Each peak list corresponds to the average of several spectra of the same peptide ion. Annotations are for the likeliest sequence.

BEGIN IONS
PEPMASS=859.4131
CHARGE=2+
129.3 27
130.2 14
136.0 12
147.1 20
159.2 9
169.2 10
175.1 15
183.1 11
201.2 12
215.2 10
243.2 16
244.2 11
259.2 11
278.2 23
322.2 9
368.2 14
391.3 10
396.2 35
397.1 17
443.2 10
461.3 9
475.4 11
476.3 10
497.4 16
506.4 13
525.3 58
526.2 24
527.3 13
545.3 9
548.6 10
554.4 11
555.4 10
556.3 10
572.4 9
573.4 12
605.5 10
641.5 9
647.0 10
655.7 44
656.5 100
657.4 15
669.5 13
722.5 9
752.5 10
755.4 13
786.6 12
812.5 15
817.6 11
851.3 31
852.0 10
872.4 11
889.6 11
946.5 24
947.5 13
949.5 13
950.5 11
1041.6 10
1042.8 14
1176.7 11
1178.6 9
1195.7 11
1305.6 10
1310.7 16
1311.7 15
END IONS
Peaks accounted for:
y1	147.1
y2	278.2
y3	391.3
y4	506.4
y5	605.5
y6	752.5
y7	889.6
y8	946.5
y10	1176.7
y11	1305.6
b2-NH3	259.2
b3-NH3	396.2
b4-NH3	525.3
b5-NH3	656.5
b6-NH3	755.4
b8-NH3	949.5
b10-NH3	1195.7
b11-NH3	1310.7
b13 2+ or y13-H2O 2+	786.6
parent-NH3 2+	851.3
b4-NH3 13C	526.2
b5-NH3 13C	657.4
y8 13C	947.5
b11-NH3 13C	1311.7
Peptide matches:
1. QFHEMVGHFVDIMK: 99%
Mods: none; Formula: C78H116N20O20S2; Calculated mass: 1716.8116 Da

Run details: The specimen is from Zea mays. Fragment ions were generated by HCD. Fragments were measured at unit resolution, so match them within 0.5 m/z.